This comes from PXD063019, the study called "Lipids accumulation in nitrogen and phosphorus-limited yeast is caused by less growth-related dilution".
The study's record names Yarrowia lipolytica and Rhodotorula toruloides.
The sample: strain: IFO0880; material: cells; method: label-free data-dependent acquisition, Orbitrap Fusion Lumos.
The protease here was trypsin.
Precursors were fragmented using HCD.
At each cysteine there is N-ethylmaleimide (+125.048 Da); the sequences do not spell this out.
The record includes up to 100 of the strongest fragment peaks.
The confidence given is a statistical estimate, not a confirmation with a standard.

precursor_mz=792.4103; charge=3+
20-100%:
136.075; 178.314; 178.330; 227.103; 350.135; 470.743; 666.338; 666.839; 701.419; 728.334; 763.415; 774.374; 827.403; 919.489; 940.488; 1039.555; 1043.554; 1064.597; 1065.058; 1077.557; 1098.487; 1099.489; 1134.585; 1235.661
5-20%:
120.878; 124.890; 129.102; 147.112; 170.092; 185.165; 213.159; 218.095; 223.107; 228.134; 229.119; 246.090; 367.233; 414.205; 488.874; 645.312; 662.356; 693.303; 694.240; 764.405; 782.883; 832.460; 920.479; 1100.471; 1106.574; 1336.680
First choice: RGAEQADVIVTTGGTSMGVGDLLK (good, 90%)
Modified residues: none | Precursor error: -3.0 ppm | Intensity explained: 34% | Bond coverage: 11 of 23 | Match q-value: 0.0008
Matched peaks: 827.403 b8, 940.488 b9, 1039.555 b10, 1134.585 y12, 728.334 b7, 919.489 y9, 1077.557 y11, 701.419 y7, 470.743 b9^2, 1336.680 y14, 414.205 b4, 832.460 y8, 129.102 y1-18, 147.112 y1